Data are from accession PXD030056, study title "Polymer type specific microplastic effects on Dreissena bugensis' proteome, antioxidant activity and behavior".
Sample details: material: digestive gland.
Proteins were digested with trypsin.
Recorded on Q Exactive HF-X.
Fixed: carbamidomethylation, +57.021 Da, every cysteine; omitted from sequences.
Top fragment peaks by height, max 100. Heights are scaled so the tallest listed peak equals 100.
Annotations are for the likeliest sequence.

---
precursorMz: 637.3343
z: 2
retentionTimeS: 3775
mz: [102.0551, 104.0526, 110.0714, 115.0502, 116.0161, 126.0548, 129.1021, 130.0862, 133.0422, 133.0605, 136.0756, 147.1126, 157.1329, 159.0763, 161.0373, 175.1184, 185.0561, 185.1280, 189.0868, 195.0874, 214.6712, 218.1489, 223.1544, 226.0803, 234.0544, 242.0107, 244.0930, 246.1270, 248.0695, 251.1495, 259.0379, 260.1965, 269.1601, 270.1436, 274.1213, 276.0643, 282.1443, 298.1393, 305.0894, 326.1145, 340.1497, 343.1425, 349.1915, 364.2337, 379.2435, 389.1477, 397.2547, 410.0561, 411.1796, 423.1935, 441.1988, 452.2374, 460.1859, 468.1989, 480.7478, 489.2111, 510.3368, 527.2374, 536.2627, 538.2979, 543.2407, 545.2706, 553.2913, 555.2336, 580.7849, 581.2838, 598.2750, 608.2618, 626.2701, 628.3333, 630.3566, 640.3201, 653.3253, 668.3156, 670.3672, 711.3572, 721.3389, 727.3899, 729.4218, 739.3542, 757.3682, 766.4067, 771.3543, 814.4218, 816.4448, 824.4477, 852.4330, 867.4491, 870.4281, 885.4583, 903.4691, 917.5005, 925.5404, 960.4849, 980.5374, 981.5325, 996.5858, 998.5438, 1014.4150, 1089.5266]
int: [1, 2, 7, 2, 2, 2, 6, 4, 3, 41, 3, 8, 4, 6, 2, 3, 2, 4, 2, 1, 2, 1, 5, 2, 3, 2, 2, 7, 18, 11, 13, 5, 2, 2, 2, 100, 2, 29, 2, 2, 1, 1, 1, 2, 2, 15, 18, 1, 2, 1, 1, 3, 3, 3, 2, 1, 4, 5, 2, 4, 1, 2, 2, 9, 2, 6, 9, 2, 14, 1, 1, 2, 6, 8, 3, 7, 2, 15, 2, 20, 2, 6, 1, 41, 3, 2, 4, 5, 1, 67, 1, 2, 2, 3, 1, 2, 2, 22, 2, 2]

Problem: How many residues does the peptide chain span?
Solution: Residues: 11.

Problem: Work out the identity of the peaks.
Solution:
| m/z | ion |
|---|---|
| 175.1184 | y1 +R |
| 538.2979 | y4 +YLS |
| 653.3253 | y5 +D |
| 766.4067 | y6 +I |
| 903.4691 | y7 +H |
| 452.2374 | y7^2+ |
| 960.4849 | y8 +G |
| 480.7478 | y8^2+ |
| 1089.5266 | y9 +E |
| 545.2706 | y9^2+ |
| 580.7849 | y10^2+ +A |
| 185.1280 | b2 +LA |
| 885.4583 | y7-H2O |
| 536.2627 | y9-H2O^2+ |
| 157.1329 | a2 |
| 102.0551 | imm. E |
| 110.0714 | imm. H |
| 136.0756 | imm. Y |

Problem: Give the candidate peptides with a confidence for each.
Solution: {"LAEGHIDYLSR": "90%"}

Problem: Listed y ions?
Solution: y1, y4, y5, y6, y7, y8, y9 and y10.